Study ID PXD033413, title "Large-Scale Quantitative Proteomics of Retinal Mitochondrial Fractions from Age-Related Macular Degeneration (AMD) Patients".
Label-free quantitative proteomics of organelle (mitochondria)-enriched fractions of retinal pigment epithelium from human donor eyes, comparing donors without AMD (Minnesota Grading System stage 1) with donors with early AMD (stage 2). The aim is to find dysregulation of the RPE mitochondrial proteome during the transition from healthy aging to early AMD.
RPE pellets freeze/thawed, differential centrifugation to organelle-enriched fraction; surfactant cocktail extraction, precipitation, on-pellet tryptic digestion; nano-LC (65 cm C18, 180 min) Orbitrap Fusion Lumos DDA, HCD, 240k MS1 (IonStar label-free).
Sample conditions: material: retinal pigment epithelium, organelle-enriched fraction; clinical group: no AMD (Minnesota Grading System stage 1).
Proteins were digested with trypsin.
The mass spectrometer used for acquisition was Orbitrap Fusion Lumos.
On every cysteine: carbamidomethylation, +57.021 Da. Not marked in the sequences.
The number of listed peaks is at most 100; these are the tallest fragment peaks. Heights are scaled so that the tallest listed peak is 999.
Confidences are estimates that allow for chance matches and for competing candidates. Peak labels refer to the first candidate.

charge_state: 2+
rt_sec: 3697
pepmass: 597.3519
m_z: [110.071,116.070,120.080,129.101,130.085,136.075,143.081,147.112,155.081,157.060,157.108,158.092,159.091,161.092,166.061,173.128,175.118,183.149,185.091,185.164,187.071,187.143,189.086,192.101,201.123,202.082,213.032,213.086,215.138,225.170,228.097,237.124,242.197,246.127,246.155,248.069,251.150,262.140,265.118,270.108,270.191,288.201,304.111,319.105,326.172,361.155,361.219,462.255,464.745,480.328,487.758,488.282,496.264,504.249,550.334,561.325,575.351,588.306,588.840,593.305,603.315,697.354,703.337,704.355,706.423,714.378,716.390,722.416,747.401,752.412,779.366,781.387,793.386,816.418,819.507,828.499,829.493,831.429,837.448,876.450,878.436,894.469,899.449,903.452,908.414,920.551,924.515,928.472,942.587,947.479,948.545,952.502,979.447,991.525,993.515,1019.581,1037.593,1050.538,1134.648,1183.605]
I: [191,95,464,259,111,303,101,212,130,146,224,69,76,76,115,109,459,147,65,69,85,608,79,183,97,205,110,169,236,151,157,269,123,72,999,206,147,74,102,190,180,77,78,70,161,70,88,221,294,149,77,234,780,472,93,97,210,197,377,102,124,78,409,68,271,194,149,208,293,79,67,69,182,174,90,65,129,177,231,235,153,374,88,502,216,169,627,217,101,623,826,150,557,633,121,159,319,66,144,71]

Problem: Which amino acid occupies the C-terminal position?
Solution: It is arginine (R).

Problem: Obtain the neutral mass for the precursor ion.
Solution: 1192.689 Da = 2 × (m/z − 1.00728).

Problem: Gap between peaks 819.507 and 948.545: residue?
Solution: The gap comes to 129.038. The residue that fits is glutamate (E), residue mass 129.043.

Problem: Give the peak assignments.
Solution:
mz,ion
246.16,y2
948.55,b8
924.52,y8
175.12,y1
588.84,precursor-17^2
1037.59,y9
706.42,b6
488.28,y4
157.11,y1-18
714.38,y6
270.19,b2
920.55,a8
1019.58,b9
480.33,b4
242.20,a2
819.51,b7
697.35,y6-17
158.09,y1-17

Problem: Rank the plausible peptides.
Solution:
  RIPIPELEAR - 0.99
Further peaks fit a co-eluting peptide: SGFSLDNGELR (2+, m/z 597.79): y2 288.20, y5 588.31, y6 703.34, y7 816.42, y8 903.45